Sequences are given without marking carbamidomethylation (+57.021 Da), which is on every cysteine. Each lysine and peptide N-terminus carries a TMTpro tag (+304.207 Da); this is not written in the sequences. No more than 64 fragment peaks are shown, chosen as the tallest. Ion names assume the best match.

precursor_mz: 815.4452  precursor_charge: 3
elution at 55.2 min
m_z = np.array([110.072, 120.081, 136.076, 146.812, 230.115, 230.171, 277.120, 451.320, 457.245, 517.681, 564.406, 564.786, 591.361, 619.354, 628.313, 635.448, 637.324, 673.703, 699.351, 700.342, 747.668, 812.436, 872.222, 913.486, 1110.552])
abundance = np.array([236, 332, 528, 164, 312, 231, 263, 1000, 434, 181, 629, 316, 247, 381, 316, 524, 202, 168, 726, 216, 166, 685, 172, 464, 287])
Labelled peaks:
451.320 → y1 +K
564.406 → y2 +L
635.448 → y3 +A
628.313 → b2 +CY
699.351 → b3 +A
812.436 → b4 +L
913.486 → b5 +T
1110.552 → b7-H2O
230.115 → internal TQ
277.120 → internal FE
120.081 → imm. F
136.076 → imm. Y
What it could be: {"CYALTQSYFEEIALK": 0.99}
PTMs: only the fixed ones | Calculated monoisotopic mass: 2443.2954 Da | Error: +7.5 ppm | Matched intensity: 66% | Backbone bonds with an ion: 7 of 14 | Organism: Mus musculus | Residues whose order the peaks leave open: C1-Y2, Q6-I12

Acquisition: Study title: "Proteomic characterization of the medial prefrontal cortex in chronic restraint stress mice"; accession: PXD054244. Taxonomy: Mus musculus. Medial prefrontal cortex lysed in SDS buffer with protease inhibitors, reduced with DTT, alkylated with iodoacetamide, acetone precipitated, digested, TMT labelled; LC-MS/MS on Orbitrap Fusion Lumos. Experimental condition: material: medial prefrontal cortex. enzyme=trypsin. Which instrument? Orbitrap Fusion Lumos.